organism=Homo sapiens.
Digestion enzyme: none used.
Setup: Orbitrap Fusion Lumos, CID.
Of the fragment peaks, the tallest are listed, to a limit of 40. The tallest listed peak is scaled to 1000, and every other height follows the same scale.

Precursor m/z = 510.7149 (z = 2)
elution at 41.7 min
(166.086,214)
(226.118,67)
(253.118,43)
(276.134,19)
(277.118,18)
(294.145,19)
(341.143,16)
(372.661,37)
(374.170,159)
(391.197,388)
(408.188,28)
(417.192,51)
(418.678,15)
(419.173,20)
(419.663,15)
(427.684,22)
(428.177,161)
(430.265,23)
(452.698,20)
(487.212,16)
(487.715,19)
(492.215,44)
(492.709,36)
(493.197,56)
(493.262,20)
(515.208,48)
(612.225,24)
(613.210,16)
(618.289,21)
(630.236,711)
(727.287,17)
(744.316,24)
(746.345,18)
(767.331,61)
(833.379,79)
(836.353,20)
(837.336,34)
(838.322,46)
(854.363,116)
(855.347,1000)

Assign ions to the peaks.
166.086 (y1 +F), 294.145 (y2 +Q), 391.197 (y3 +P), 428.177 (b4), 515.208 (b5 +S), 630.236 (b6 +D), 727.287 (b7 +P), 855.347 (b8 +Q), 276.134 (y2-H2O), 277.118 (y2-NH3), 374.170 (y3-NH3), 612.225 (b6-H2O), 613.210 (b6-NH3), 837.336 (b8-H2O), 838.322 (b8-NH3), 487.212 (a5), 226.118 (internal PQ), 341.143 (internal PEN)

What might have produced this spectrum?
SPENSDPQF 99%

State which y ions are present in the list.
y1, y2 and y3.

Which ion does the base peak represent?
m/z 855.347 is identified as b8, representing the first 8 residues (SPENSDPQ), charge 1+.

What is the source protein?
Guanylate cyclase soluble subunit beta-1 (GUCY1B1, Q02153), residues 574 to 582.

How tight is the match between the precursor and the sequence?
The calculated m/z comes out at 510.7171, for an error of -4.3 ppm.